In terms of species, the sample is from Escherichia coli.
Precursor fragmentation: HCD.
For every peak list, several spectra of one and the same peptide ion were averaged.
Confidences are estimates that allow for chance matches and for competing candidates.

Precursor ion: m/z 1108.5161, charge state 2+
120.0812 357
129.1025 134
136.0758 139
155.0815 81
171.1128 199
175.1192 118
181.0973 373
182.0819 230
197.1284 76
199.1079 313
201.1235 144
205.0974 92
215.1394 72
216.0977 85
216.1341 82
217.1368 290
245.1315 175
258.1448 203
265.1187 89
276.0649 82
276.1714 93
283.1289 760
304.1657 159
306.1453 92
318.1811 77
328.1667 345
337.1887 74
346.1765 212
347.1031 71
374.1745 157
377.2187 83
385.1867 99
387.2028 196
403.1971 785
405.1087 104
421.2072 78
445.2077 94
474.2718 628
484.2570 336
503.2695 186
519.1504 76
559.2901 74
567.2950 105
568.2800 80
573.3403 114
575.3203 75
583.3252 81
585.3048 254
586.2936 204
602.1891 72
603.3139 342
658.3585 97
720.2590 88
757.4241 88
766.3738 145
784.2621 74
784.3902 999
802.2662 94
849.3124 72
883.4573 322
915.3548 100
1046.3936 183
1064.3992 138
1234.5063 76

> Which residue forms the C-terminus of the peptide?
Y, that is, tyrosine.

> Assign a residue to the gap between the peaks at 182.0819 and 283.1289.
The interval measures 101.0470 and matches threonine (T), residue mass 101.0477.

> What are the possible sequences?
MIEAC[Carbamidomethyl]DENTIGVVPTFGVTY
Probability: 0.99
Runners-up: none in contention

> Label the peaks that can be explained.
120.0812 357 imm(F)
129.1025 134 n/a
136.0758 139 imm(Y)
155.0815 81 n/a
171.1128 199 int IG
175.1192 118 n/a
181.0973 373 int PT-18
182.0819 230 y1
197.1284 76 int VP
199.1079 313 int PT
201.1235 144 int VT
205.0974 92 int FG
215.1394 72 int TI
216.0977 85 int NT
216.1341 82 n/a
217.1368 290 a2
245.1315 175 b2
258.1448 203 int GVT
265.1187 89 y2-18
276.0649 82 int C[Carbamidomethyl]D
276.1714 93 n/a
283.1289 760 y2
304.1657 159 int FGV
306.1453 92 int TFG
318.1811 77 n/a
328.1667 345 n/a
337.1887 74 n/a
346.1765 212 a3
347.1031 71 int AC[Carbamidomethyl]D
374.1745 157 b3
377.2187 83 n/a
385.1867 99 n/a
387.2028 196 n/a
403.1971 785 int PTFG
405.1087 104 int C[Carbamidomethyl]DE
421.2072 78 y4-18
445.2077 94 b4
474.2718 628 n/a
484.2570 336 n/a
503.2695 186 n/a
519.1504 76 int C[Carbamidomethyl]DEN
559.2901 74 n/a
567.2950 105 n/a
568.2800 80 y5-18
573.3403 114 n/a
575.3203 75 n/a
583.3252 81 n/a
585.3048 254 n/a
586.2936 204 y5
602.1891 72 n/a
603.3139 342 int PTFGVT
658.3585 97 n/a
720.2590 88 b6
757.4241 88 n/a
766.3738 145 y7-18
784.2621 74 n/a
784.3902 999 y7
802.2662 94 n/a
849.3124 72 b7
883.4573 322 y8
915.3548 100 n/a
1046.3936 183 b9-18
1064.3992 138 b9
1234.5063 76 b11

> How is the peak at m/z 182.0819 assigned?
m/z 182.0819 corresponds to y1, i.e. the last residue (Y), charge 1+.